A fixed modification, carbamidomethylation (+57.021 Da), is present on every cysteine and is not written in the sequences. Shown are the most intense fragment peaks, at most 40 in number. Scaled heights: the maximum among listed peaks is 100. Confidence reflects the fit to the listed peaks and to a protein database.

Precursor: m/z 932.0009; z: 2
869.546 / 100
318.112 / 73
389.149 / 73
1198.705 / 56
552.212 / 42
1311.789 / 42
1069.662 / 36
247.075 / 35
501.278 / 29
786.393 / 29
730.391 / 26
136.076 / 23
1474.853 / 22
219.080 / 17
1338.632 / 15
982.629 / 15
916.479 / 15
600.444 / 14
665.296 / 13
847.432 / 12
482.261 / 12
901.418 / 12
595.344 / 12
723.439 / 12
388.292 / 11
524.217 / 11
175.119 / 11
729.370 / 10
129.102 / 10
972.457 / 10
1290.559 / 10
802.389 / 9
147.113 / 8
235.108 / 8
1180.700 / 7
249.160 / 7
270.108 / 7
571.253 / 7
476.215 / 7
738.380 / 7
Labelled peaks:
mz,ion
869.546,y_8
318.112,b_3
389.149,b_4
1198.705,y_11
552.212,b_5
1311.789,y_12
1069.662,y_10
247.075,b_2
136.076,imm(Y)
1474.853,y_13
219.080,a_2
982.629,y_9
600.444,y_5
665.296,b_6
482.261,int(PGDLV)
595.344,int(PGDLVL)
388.292,y_3
524.217,a_5
129.102,y_1-H2O
147.113,y_1
235.108,int(AY)
1180.700,y_11-H2O
270.108,int(PGD)
Rank 1: DMAAYIESLPGDLVLKK, probability 99%
Mass error: +0.7 ppm
Bonds covered: 11 of 16
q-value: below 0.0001
Protein match: C-type cytochrome (H16_A1121, Q0KCK9)
Residues: 116-132
Residues the ladder does not order: D1-M2, P10-D12, L13-V14, L15-K16

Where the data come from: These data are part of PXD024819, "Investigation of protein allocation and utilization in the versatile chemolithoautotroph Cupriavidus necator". Source species: Cupriavidus necator H16. Sample details: strain: H16 (DSM 428); genome: GCA_000009285.2; material: whole cells; setting: chemostat steady state; medium: minimal medium, ammonium limitation (fructose carbon source); dilution rate: 0.20 per hour. The proteins were cleaved with trypsin. MS/MS on Q Exactive HF, fragmentation by HCD.